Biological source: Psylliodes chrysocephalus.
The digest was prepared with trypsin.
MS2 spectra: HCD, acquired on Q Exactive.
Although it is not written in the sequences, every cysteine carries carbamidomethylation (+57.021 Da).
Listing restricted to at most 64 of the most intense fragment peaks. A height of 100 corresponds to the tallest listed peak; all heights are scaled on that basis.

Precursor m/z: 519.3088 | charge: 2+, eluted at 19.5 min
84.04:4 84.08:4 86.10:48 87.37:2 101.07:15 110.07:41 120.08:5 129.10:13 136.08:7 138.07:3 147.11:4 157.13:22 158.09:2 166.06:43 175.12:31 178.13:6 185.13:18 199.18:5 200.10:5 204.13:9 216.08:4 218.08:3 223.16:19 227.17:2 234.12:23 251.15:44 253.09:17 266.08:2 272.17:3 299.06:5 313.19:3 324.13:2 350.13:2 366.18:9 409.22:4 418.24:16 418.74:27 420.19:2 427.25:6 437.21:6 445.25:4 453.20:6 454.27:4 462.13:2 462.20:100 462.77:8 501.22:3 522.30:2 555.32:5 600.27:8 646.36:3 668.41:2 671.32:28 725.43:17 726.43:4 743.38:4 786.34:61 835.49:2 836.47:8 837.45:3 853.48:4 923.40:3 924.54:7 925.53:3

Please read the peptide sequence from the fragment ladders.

The neutral mass of the precursor (m/z 519.3088, 2+) is 1036.603 Da.

y series, read from the C-terminus, beginning at water plus a proton (19.018):
y1 147.11: +128.09 = K
y2 204.13: +57.02 = G
y4 454.27: +250.14 = a gap that may be H + L/I (this step gives no order)
y5 555.32: +101.05 = T
y6 668.41: +113.09 = L/I
y7 725.43: +57.02 = G
y8 853.48: +128.05 = Q
y9 924.54: +71.06 = A
MH+ minus the last y ion: 113.07 = L/I

With a proton (1.007) as the starting point, the b ladder from the N-terminus reads:
b2 185.13: +184.12 = a gap that may be A + L/I (this step gives no order)
b3 313.19: +128.06 = Q

Reading, N- to C-terminus: LAQGLT<250.14>GK (unresolved stretches are given as masses). Mass does not tell L from I, so L stands for either.

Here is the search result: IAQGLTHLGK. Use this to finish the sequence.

- HL: calculated 250.143, observed 250.14
The peptide's calculated mass is 1036.603 Da.

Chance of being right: 0.99
Fragment ions: 147.11 (y1), 204.13 (y2), 454.27 (y4), 555.32 (y5), 668.41 (y6), 725.43 (y7), 853.48 (y8), 427.25 (y8++), 924.54 (y9), 462.77 (y9++), 185.13 (b2), 313.19 (b3), 129.10 (y1-H2O), 835.49 (y8-H2O), 836.47 (y8-NH3), 418.24 (y8-H2O++), 418.74 (y8-NH3++), 157.13 (a2), 409.22 (int(GLTH)), 84.04 (Q-NH3 immonium), 84.08 (K-NH3 immonium), 86.10 (L/I immonium), 101.07 (Q immonium), 110.07 (H immonium)
Likely also present: IHDAYFDR, 2+, precursor 518.75. Ions: 175.12 (y1), 251.15 (b2), 366.18 (b3), 437.21 (b4), 600.27 (b5), 671.32 (y5), 786.34 (y6), 923.40 (y7)